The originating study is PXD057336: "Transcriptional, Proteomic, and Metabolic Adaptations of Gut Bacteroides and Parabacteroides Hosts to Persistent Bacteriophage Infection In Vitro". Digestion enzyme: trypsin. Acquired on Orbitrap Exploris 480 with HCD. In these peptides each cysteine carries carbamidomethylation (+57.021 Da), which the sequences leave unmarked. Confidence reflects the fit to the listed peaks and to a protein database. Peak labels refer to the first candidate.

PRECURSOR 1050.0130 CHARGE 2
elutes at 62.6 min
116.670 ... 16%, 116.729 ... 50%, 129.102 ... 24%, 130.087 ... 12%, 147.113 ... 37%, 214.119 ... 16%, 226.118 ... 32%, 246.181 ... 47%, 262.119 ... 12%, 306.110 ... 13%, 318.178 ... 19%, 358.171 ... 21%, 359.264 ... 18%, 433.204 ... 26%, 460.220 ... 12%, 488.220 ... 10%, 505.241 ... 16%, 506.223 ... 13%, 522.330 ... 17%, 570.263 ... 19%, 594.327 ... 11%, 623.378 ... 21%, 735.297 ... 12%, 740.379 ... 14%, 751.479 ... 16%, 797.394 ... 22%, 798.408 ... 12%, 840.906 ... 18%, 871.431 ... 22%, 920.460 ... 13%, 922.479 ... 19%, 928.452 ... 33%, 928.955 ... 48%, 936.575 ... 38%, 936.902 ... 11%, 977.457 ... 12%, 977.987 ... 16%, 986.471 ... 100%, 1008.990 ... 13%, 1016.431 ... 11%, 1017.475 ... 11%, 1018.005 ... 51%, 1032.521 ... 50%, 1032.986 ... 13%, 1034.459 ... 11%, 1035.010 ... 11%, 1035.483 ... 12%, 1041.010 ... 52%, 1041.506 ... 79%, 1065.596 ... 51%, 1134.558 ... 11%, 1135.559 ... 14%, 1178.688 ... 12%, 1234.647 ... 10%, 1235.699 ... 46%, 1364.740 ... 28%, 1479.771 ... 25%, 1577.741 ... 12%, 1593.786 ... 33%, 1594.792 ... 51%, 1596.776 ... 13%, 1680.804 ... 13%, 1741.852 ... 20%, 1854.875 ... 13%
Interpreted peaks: 129.102 (y1-H2O); 130.087 (y1-NH3); 147.113 (y1); 214.119 (internal VN); 226.118 (b3-H2O); 246.181 (y2); 262.119 (internal NF); 358.171 (b4); 359.264 (y3); 488.220 (b5-NH3); 505.241 (b5); 522.330 (y4); 623.378 (y5); 735.297 (b7); 740.379 (y13 2+); 751.479 (y6); 871.431 (y15 2+); 928.452 (y16 2+); 928.955 (y16 2+ isotope); 977.987 (y17 2+); 1016.431 (b10-H2O); 1034.459 (b10); 1041.010 (precursor-H2O 2+); 1041.506 (precursor-NH3 2+); 1065.596 (y9); 1178.688 (y10); 1235.699 (y11); 1364.740 (y12); 1479.771 (y13); 1577.741 (y14-NH3); 1594.792 (y14); 1741.852 (y15)
Sequence: GSVNFDDEGIEGQKTYIVK (confidence 90%)
Formula: C92H143N23O33; Precursor error: -5.0 ppm; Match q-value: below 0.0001; Residues whose order the peaks leave open: G1-S2, E11-Q13